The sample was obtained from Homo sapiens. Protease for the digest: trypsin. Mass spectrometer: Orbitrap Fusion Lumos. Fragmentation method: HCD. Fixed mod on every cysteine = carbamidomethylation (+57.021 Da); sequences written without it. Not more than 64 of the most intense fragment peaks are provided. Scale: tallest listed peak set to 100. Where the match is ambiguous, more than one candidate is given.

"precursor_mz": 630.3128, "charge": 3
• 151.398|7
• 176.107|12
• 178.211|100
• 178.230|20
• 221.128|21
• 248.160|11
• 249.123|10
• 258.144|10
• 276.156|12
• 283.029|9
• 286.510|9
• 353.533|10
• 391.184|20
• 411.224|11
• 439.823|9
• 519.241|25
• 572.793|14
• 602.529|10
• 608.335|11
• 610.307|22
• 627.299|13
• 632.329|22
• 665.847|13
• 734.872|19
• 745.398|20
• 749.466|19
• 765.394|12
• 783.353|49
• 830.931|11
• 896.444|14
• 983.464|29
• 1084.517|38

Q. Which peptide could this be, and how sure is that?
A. FTNSK[+114.0429]LTSLNEEYTK (0.99)

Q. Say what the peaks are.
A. 783.353 y6; 1084.517 y9; 983.464 y8; 221.128 a2; 896.444 y7; 411.224 y3; 248.160 y2; 249.123 b2

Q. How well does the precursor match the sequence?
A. Theory gives m/z 630.3144; the error is then -2.6 ppm.

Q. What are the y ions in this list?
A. y2, y3, y6, y7, y8 and y9.

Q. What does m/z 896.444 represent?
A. m/z 896.444 is labelled y7, which refers to the last 7 residues (LNEEYTK), charge 1+.